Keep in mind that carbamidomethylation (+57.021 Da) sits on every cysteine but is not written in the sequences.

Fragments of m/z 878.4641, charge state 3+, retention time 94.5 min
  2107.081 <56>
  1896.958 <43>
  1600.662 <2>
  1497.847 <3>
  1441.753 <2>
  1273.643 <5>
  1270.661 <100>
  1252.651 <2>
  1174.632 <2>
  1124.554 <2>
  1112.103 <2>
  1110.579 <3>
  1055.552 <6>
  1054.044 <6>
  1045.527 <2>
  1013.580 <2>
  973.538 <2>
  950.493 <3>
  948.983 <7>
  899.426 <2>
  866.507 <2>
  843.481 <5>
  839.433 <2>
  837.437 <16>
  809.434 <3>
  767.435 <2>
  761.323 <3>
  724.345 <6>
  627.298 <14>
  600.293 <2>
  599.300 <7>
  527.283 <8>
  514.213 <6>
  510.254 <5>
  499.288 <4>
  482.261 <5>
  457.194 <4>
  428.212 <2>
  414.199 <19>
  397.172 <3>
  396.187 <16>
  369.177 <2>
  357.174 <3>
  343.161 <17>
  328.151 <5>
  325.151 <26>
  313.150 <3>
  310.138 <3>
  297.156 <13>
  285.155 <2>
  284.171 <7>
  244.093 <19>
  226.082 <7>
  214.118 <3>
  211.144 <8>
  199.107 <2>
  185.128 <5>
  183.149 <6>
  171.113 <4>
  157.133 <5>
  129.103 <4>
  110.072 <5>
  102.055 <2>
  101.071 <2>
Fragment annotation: y_2 +HK = 284.171 | y_6 = 767.435 | y_7 +V = 866.507 | y_8 +F = 1013.580 | y_10 +PC = 1270.661 | y_16 = 1896.958 | y_16++ = 948.983 | y_18 +PL = 2107.081 | y_18++ = 1054.044 | y_19++ +L = 1110.579 | y_22++ +NVA = 1252.651 | b_2 +EN = 244.093 | b_3 +V = 343.161 | b_4 +A = 414.199 | b_5 +L = 527.283 | y_1-H2O = 129.103 | y_18-NH3++ = 1045.527 | b_2-H2O = 226.082 | b_3-H2O = 325.151 | b_4-H2O = 396.187 | b_4-NH3 = 397.172 | b_5-NH3 = 510.254 | a_1 = 102.055 | a_5 = 499.288 | internal AL-CO = 157.133 | internal VA = 171.113 | internal LP-CO = 183.149 | internal AL = 185.128 | internal PT = 199.107 | internal LP = 211.144 | internal NV = 214.118 | internal NVA = 285.155 | internal PTE-H2O = 310.138 | internal PTE = 328.151 | internal VEQ = 357.174 | internal PTEE = 457.194 | internal PTEEG = 514.213 | internal PTEEGI = 627.298 | internal PCFVEQ = 761.323 | Imm-Q = 101.071 | Imm-H = 110.072
Ranking:
1. ENVALPLPTEEGIPCFVEQIIHK	90%
Precursor error: +5.1 ppm
Matched intensity: 82%
Backbone bonds with an ion: 11 of 22
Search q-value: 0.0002
Measured neutral mass: 2632.370 Da
Residues the ladder does not order: P6-L7, P8-I13, P14-C15, E18-I21, H22-K23

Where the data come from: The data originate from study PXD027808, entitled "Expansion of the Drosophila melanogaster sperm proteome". The sample was sourced from Drosophila melanogaster. Sperm in LDS buffer with reducing agent, 1D SDS-PAGE, in-gel trypsin digestion; nano C18 EASY-spray column, 120 min acetonitrile gradient; Q Exactive, data-dependent Top 20 MS/MS. The sample: strain: w1118; material: sperm from seminal vesicles; time: 7 days old; medium: cornmeal medium. The peptides result from digestion with trypsin. These spectra were measured on Q Exactive.